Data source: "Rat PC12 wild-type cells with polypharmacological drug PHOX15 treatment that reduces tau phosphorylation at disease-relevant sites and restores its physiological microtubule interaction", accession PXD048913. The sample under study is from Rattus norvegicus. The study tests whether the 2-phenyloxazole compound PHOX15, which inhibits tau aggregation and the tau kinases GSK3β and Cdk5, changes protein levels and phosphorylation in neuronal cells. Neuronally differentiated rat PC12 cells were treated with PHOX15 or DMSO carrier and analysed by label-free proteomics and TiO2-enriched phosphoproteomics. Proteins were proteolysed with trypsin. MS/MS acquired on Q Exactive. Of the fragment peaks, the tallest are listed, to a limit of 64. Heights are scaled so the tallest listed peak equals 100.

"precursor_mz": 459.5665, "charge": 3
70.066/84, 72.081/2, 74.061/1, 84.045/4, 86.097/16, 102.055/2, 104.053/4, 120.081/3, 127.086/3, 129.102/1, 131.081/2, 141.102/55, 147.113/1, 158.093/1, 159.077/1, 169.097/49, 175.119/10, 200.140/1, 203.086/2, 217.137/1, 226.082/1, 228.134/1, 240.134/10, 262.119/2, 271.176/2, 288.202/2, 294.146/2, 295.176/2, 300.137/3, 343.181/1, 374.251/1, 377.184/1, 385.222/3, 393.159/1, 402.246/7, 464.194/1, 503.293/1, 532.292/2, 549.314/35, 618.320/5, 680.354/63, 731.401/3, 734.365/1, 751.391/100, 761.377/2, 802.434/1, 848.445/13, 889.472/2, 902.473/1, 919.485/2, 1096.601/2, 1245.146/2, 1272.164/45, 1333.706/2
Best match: ENLMSALDEARK - 90%
PTMs: none
Bonds covered: 7 of 11
Taxon: Rattus norvegicus
Residues the ladder does not order: E1-M4, A10-R11
Peak labels: 74.061 y1^2, 84.045 imm(E-18), 86.097 imm(L/I), 102.055 a1, 104.053 imm(M), 129.102 y1-18, 147.113 y1, 226.082 b2-18, 374.251 y3, 503.293 y4, 618.320 y5, 731.401 y6, 802.434 y7, 889.472 y8
Likely co-fragmented peptide: APAMFNIR/2 at m/z 460.25, with 169.097 b2, 175.119 y1, 240.134 b3, 288.202 y2, 402.246 y3, 549.314 y4, 680.354 y5, 751.391 y6, 848.445 y7